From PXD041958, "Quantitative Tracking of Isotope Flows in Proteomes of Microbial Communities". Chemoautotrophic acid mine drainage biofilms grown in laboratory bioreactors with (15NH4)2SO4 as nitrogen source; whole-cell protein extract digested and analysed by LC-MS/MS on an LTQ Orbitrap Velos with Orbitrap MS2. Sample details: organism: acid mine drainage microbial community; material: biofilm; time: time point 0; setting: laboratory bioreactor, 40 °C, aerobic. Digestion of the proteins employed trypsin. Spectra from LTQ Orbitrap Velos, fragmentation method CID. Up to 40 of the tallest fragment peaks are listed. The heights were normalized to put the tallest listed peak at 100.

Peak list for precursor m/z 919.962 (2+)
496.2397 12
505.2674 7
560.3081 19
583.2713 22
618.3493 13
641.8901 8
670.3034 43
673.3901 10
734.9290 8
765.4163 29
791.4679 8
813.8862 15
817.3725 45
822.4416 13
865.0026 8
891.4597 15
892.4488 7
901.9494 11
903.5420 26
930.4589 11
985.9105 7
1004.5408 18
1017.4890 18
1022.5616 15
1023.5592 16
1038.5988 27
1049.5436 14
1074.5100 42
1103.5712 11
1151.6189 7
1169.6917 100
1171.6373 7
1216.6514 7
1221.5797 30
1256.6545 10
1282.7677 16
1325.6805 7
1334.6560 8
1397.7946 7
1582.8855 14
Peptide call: IVYELFGSLFSSSDFK (confidence 99%)
Modifications: none; Chemical formula: C88H127N17O26; Intensity explained: 56%; Backbone bonds with an ion: 10 of 15; Residues whose order the peaks leave open: I1-V2, Y3-E4, S13-K16
Fragment ions: y4 496.2397, y5 +S 583.2713, y6 +S 670.3034, y7 +F 817.3725, y8 +L 930.4589, y9 +S 1017.4890, y10 +G 1074.5100, y11 +F 1221.5797, y12 +L 1334.6560, y14^2 +YE 813.8862, b4 505.2674, b5 +L 618.3493, b6 +F 765.4163, b7 +G 822.4416, b9 +SL 1022.5616, b11 +FS 1256.6545, b8-H2O 891.4597, b9-H2O 1004.5408, b10-H2O 1151.6189, b12-H2O 1325.6805, b9 M+1 1023.5592